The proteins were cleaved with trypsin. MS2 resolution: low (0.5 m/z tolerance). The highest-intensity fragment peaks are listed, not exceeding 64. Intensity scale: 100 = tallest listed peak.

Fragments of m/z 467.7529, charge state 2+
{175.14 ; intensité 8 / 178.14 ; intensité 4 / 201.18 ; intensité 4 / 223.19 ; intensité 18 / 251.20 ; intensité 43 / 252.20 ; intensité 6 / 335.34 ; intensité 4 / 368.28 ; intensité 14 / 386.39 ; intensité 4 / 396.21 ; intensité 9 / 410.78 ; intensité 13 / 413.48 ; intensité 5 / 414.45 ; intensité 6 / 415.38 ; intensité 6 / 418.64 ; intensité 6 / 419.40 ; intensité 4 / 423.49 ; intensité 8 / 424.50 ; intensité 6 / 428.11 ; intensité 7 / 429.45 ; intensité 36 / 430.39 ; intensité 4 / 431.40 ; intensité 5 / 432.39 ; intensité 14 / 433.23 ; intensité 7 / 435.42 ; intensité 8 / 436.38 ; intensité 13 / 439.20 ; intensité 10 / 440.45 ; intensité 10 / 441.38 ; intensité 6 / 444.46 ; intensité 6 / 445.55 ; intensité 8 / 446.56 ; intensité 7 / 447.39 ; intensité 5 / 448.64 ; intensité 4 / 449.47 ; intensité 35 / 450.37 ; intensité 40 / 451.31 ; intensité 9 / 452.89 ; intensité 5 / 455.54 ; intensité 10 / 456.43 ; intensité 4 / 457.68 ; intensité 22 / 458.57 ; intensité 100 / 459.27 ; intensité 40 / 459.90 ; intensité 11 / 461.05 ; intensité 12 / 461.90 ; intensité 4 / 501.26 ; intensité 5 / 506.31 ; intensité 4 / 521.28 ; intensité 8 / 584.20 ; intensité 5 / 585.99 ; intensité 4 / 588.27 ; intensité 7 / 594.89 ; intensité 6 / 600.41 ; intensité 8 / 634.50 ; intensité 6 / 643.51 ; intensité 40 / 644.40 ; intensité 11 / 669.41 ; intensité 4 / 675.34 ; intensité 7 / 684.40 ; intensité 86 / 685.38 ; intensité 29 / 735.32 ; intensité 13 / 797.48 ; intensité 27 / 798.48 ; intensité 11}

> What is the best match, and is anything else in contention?
HLYSVSTK
Estimated probability: 99%
Next best: none in contention

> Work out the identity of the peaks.
mz,ion
335.34,y3
521.28,y5
684.40,y6
797.48,y7
251.20,b2
501.26,b4
600.41,b5
396.21,b3-H2O
669.41,b6-H2O
223.19,a2
386.39,a3
458.57,precursor-H2O 2+
685.38,y6 isotope
798.48,y7 isotope